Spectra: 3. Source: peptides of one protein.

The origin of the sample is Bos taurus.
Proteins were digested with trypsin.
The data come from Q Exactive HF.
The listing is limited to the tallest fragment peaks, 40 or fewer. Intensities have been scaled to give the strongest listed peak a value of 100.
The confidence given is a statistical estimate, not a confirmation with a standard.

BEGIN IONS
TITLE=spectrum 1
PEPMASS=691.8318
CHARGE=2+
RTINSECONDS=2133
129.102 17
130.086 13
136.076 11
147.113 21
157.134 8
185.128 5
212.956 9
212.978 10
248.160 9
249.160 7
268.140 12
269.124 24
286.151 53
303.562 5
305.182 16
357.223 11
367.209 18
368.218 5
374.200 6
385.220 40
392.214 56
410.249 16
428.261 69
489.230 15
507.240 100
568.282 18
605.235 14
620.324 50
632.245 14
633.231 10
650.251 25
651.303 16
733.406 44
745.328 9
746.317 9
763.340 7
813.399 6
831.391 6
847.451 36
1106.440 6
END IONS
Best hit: ERVC[+47.9847]NLIDSGTK (0.90)
Identified fragments: [(147.113, "y1+"), (248.160, "y2+"), (305.182, "y3+"), (392.214, "y4+"), (507.240, "y5+"), (620.324, "y6+"), (733.406, "y7+"), (367.209, "y7++"), (847.451, "y8+"), (286.151, "b2+"), (385.220, "b3+"), (650.251, "b5+"), (763.340, "b6+"), (129.102, "y1-H2O+"), (130.086, "y1-NH3+"), (374.200, "y4-H2O+"), (489.230, "y5-H2O+"), (268.140, "b2-H2O+"), (269.124, "b2-NH3+"), (632.245, "b5-H2O+"), (633.231, "b5-NH3+"), (745.328, "b6-H2O+"), (746.317, "b6-NH3+"), (357.223, "a3+")]

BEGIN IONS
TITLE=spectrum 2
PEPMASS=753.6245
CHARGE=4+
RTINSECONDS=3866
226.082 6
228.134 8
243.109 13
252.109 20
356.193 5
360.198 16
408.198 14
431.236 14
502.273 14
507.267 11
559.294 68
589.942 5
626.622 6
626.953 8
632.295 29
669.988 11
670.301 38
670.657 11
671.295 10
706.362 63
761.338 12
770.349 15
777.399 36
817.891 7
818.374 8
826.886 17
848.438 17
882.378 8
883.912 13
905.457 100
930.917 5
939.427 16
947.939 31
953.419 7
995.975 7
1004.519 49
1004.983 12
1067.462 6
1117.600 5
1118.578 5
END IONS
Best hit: NHGVVM[+31.9898]PDANKENTLNQLVGAAFGAAGQR (0.90)
Identified fragments: [(360.198, "y3+"), (431.236, "y4+"), (502.273, "y5+"), (559.294, "y6+"), (706.362, "y7+"), (777.399, "y8+"), (848.438, "y9+"), (905.457, "y10+"), (1004.519, "y11+"), (1117.600, "y12+"), (252.109, "b2+"), (408.198, "b4+"), (507.267, "b5+"), (670.301, "b6+"), (882.378, "b8+"), (953.419, "b9+"), (1067.462, "b10+"), (770.349, "b14++"), (826.886, "b15++"), (883.912, "b16++"), (947.939, "b17++"), (632.295, "b17+++"), (669.988, "b18+++"), (761.338, "b14-H2O++"), (817.891, "b15-H2O++"), (818.374, "b15-NH3++"), (939.427, "b17-NH3++"), (995.975, "b18-NH3++"), (228.134, "int(LN)"), (243.109, "int(NQ)"), (356.193, "int(LNQ)")]

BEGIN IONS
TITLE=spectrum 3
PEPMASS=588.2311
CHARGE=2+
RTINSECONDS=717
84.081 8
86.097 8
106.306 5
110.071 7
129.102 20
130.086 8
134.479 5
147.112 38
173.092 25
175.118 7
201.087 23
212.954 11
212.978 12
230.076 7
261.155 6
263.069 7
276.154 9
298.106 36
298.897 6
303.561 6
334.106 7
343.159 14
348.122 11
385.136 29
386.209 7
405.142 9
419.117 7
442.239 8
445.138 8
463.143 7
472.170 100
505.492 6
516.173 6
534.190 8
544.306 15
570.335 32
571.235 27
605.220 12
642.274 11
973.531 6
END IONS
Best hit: AEM[+15.9949]DAAVSSC[+47.9847]K (0.90)
Identified fragments: [(147.112, "y1+"), (298.106, "y2+"), (385.136, "y3+"), (472.170, "y4+"), (571.235, "y5+"), (642.274, "y6+"), (201.087, "b2+"), (348.122, "b3+"), (463.143, "b4+"), (534.190, "b5+"), (605.220, "b6+"), (129.102, "y1-H2O+"), (130.086, "y1-NH3+"), (445.138, "b4-H2O+"), (516.173, "b5-H2O+"), (173.092, "a2+"), (263.069, "int(M[+15.9949]D)"), (334.106, "int(M[+15.9949]DA)"), (405.142, "int(M[+15.9949]DAA)"), (84.081, "K-NH3 immonium")]

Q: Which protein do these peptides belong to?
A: Methylmalonate-semialdehyde/malonate-semialdehyde dehydrogenase [acylating], mitochondrial (ALDH6A1, Q07536).

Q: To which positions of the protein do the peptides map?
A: AEMDAAVSSCK (79-89), NHGVVMPDANKENTLNQLVGAAFGAAGQR (290-318), ERVCNLIDSGTK (367-378).

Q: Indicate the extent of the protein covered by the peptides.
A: 52 of 537 residues (10%).